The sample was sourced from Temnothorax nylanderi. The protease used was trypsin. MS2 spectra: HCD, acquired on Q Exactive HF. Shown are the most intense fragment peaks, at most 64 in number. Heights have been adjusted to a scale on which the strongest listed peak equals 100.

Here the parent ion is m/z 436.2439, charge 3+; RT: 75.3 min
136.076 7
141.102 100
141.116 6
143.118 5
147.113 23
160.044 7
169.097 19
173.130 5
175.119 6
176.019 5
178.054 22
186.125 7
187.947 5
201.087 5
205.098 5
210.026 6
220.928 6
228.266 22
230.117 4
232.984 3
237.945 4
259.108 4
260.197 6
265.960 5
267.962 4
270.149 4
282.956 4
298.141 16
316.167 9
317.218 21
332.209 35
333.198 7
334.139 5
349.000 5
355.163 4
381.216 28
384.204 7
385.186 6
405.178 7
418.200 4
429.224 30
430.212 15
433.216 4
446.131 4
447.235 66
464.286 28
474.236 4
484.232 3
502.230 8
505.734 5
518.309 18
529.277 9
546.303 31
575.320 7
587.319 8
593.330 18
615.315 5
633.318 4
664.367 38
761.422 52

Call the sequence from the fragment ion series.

The neutral mass is 1305.710 Da for the 3+ precursor at m/z 436.2439.

y series, read from the C-terminus, starting from water plus a proton (19.018):
y1 147.113: +128.095 = K
y2 260.197: +113.084 = L/I
y3 317.218: +57.021 = G
y4 464.286: +147.068 = F
y5 593.330: +129.044 = E
y6 664.367: +71.037 = A
y7 761.422: +97.055 = P
MH+ - last y ion: 545.30 = an unassigned stretch

Start at 1.007 (a proton) and follow the b series from the N-terminus:
b1 186.125: +185.118 = K with the terminal +57.02
b2 333.198: +147.073 = F
b3 447.235: +114.037 = N
b4 546.303: +99.068 = V

The matched peptide reads (cam)-KFNVPAEFGLK and has a calculated mass of 1305.708 Da. Telling L from I takes more than these masses.

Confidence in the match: 90%
Peak labels: int(PA-CO) (141.102); y1 (147.113); int(PA) (169.097); b1 (186.125); int(AE) (201.087); int(FG) (205.098); y2 (260.197); int(PAE) (298.141); b2-NH3 (316.167); y3 (317.218); b2 (333.198); int(EFG) (334.139); y7++ (381.216); int(AEFG) (405.178); b3-H2O (429.224); b3-NH3 (430.212); b3 (447.235); y4 (464.286); int(PAEFG) (502.230); a4 (518.309); b4-NH3 (529.277); b4 (546.303); y5-H2O (575.320); y5 (593.330); int(PAEFGL) (615.315); y6 (664.367); y7 (761.422)